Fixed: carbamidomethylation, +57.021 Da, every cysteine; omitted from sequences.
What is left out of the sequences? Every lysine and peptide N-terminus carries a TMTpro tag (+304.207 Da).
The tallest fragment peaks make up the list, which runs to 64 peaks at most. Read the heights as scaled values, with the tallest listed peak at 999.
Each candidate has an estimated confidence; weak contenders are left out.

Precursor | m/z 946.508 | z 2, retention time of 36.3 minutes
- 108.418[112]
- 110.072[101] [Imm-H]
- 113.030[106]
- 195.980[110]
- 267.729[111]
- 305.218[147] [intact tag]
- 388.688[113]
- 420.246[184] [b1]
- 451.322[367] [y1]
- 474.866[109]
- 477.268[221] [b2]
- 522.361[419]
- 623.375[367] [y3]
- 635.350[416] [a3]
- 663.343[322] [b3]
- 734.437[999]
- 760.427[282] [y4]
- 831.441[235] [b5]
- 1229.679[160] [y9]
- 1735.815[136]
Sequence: DGWPAMGIHGDK
Certainty: 0.99
Mods: only the fixed ones
Molecular formula: C72[13C]14H132N18[15N]4O23S
Monoisotopic mass: 1890.9907 Da
From protein: Probable ATP-dependent RNA helicase DDX5 (Ddx5, Q61656)
Protein's organism: Mus musculus
Precursor neutral mass: 1891.001 Da

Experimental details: The sample was prepared from Mus musculus. Proteins were cut into peptides with trypsin. The measurements were made on Orbitrap Fusion Lumos.